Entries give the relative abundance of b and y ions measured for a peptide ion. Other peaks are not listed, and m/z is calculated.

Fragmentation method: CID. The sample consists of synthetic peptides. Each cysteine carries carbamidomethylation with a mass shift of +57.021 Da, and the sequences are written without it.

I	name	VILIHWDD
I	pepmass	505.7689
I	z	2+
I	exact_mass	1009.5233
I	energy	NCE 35
MZ | Abund % | Annotation
----- | ----- | -----
213.160 | 27 | b2
249.072 | 3 | y2
288.697 | 2 | b5 2+
326.244 | 7 | b3
399.693 | 3 | y6 2+
435.151 | 3 | y3
439.328 | 20 | b4
456.235 | 15 | y7 2+
572.210 | 8 | y4
576.387 | 3 | b5
685.294 | 16 | y5
762.466 | 2 | b6
798.378 | 100 | y6
877.493 | 7 | b7
911.462 | 16 | y7
$$$$

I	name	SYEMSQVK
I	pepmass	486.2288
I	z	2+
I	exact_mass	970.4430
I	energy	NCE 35
MZ | Abund % | Annotation
----- | ----- | -----
147.113 | 1 | y1
246.181 | 4 | y2
251.103 | 35 | b2
361.181 | 1 | y6 2+
374.240 | 3 | y3
380.145 | 18 | b3
442.713 | 3 | y7 2+
461.272 | 14 | y4
511.186 | 5 | b4
592.312 | 33 | y5
598.218 | 2 | b5
721.355 | 100 | y6
726.276 | 2 | b6
825.345 | 6 | b7
$$$$

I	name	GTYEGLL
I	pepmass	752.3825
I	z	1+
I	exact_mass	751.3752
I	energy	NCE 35
MZ | Abund % | Annotation
----- | ----- | -----
322.140 | 1 | b3
431.250 | 4 | y4
451.182 | 7 | b4
508.204 | 5 | b5
594.313 | 9 | y5
621.288 | 100 | b6
$$$$

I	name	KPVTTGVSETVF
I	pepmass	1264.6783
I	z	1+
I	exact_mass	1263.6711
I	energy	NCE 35
MZ | Abund % | Annotation
----- | ----- | -----
527.319 | 3 | b5
584.340 | 1 | b6
683.409 | 14 | b7
770.441 | 5 | b8
899.483 | 17 | b9
940.462 | 3 | y9
1000.531 | 21 | b10
1039.531 | 1 | y10
1099.599 | 100 | b11
1136.583 | 3 | y11
$$$$

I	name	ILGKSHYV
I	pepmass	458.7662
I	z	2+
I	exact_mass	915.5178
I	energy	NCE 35
MZ | Abund % | Annotation
----- | ----- | -----
227.175 | 25 | b2
281.150 | 15 | y2
284.197 | 1 | b3
318.695 | 1 | b6 2+
345.682 | 15 | y6 2+
400.227 | 34 | b7 2+
402.224 | 36 | y7 2+
412.292 | 2 | b4
418.208 | 2 | y3
505.241 | 6 | y4
633.336 | 2 | y5
636.383 | 23 | b6
690.357 | 100 | y6
799.446 | 2 | b7
803.441 | 11 | y7
$$$$

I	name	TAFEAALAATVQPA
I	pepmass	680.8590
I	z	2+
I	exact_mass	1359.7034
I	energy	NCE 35
MZ | Abund % | Annotation
----- | ----- | -----
315.166 | 21 | y3
414.235 | 9 | y4
515.282 | 76 | y5
520.240 | 11 | b5
586.320 | 95 | y6
591.277 | 20 | b6
657.357 | 6 | y7
704.361 | 3 | b7
770.441 | 19 | y8
775.398 | 93 | b8
841.478 | 14 | y9
846.436 | 100 | b9
912.515 | 1 | y10
947.483 | 19 | b10
1046.552 | 51 | b11
1174.610 | 67 | b12
$$$$

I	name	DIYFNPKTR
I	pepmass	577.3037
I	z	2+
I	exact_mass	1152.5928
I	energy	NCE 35
MZ | Abund % | Annotation
----- | ----- | -----
229.118 | 9 | b2
276.167 | 4 | y2
308.182 | 3 | y5 2+
381.716 | 8 | y6 2+
392.182 | 15 | b3
404.262 | 1 | y3
463.248 | 100 | y7 2+
501.314 | 42 | y4
519.790 | 28 | y8 2+
539.250 | 4 | b4
615.357 | 35 | y5
653.293 | 2 | b5
762.426 | 38 | y6
925.489 | 27 | y7
979.488 | 2 | b8
$$$$

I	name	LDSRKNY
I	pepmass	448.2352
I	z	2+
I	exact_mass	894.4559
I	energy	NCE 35
MZ | Abund % | Annotation
----- | ----- | -----
182.081 | 6 | y1
229.118 | 5 | b2
296.124 | 3 | y2
300.677 | 2 | b5 2+
316.150 | 1 | b3
334.180 | 100 | y5 2+
357.698 | 17 | b6 2+
391.693 | 11 | y6 2+
424.219 | 2 | y3
472.251 | 1 | b4
580.320 | 1 | y4
600.346 | 8 | b5
667.352 | 10 | y5
714.389 | 2 | b6
782.379 | 2 | y6
$$$$

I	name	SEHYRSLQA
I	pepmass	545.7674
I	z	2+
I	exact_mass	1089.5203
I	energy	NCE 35
MZ | Abund % | Annotation
----- | ----- | -----
218.114 | 2 | y2
337.156 | 1 | b5 2+
354.141 | 5 | b3
437.730 | 85 | y7 2+
501.244 | 100 | b8 2+
517.204 | 4 | b4
574.331 | 8 | y5
673.305 | 4 | b5
737.394 | 21 | y6
760.337 | 2 | b6
873.421 | 19 | b7
874.453 | 13 | y7
$$$$

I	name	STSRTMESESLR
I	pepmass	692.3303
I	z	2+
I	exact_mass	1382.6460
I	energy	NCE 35
MZ | Abund % | Annotation
----- | ----- | -----
288.203 | 6 | y2
375.235 | 56 | y3
397.179 | 6 | b7 2+
432.220 | 14 | b4
440.695 | 22 | b8 2+
476.724 | 6 | y8 2+
504.278 | 6 | y4
505.216 | 17 | b9 2+
533.268 | 6 | b5
548.732 | 11 | b10 2+
554.774 | 11 | y9 2+
591.310 | 100 | y5
598.290 | 25 | y10 2+
648.814 | 11 | y11 2+
664.308 | 11 | b6
720.352 | 31 | y6
793.351 | 83 | b7
851.393 | 44 | y7
880.383 | 11 | b8
952.440 | 78 | y8
1009.425 | 81 | b9
1096.458 | 33 | b10
1209.542 | 39 | b11
$$$$

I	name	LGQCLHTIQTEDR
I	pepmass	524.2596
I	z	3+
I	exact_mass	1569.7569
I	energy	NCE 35
MZ | Abund % | Annotation
----- | ----- | -----
171.113 | 7 | b2
175.119 | 7 | y1
260.622 | 1 | y4 2+
290.146 | 22 | y2
299.171 | 7 | b3
324.651 | 5 | y5 2+
355.176 | 6 | b6 2+
381.193 | 2 | y6 2+
405.700 | 9 | b7 2+
419.188 | 7 | y3
431.717 | 4 | y7 2+
459.202 | 5 | b4
462.242 | 28 | b8 2+
500.246 | 22 | y8 2+
556.788 | 10 | y9 2+
572.286 | 4 | b5
576.795 | 2 | b10 2+
636.804 | 42 | y10 2+
641.316 | 6 | b11 2+
648.295 | 45 | y5
698.830 | 6 | b12 2+
700.833 | 32 | y11 2+
709.345 | 6 | b6
729.344 | 100 | y12 2+
761.379 | 6 | y6
810.393 | 5 | b7
862.427 | 6 | y7
923.477 | 5 | b8
999.485 | 1 | y8
1051.535 | 1 | b9
$$$$

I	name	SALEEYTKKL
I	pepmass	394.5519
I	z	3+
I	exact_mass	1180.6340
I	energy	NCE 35
MZ | Abund % | Annotation
----- | ----- | -----
159.076 | 6 | b2
455.748 | 12 | y7 2+
512.290 | 100 | y8 2+
547.808 | 6 | y9 2+
$$$$

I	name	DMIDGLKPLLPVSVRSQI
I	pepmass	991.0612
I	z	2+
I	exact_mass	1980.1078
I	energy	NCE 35
MZ | Abund % | Annotation
----- | ----- | -----
503.294 | 1 | y4
532.207 | 6 | b5
602.362 | 1 | y5
604.872 | 2 | y11 2+
645.291 | 8 | b6
668.919 | 6 | y12 2+
689.394 | 4 | y6
753.972 | 20 | y14 2+
811.485 | 3 | y15 2+
817.969 | 3 | b15 2+
861.485 | 1 | b16 2+
868.027 | 3 | y16 2+
870.439 | 1 | b8
885.515 | 41 | y8
925.514 | 5 | b17 2+
933.548 | 18 | y17 2+
998.599 | 5 | y9
1096.607 | 8 | b10
1111.683 | 3 | y10
1208.736 | 100 | y11
1292.728 | 3 | b12
1336.831 | 10 | y12
$$$$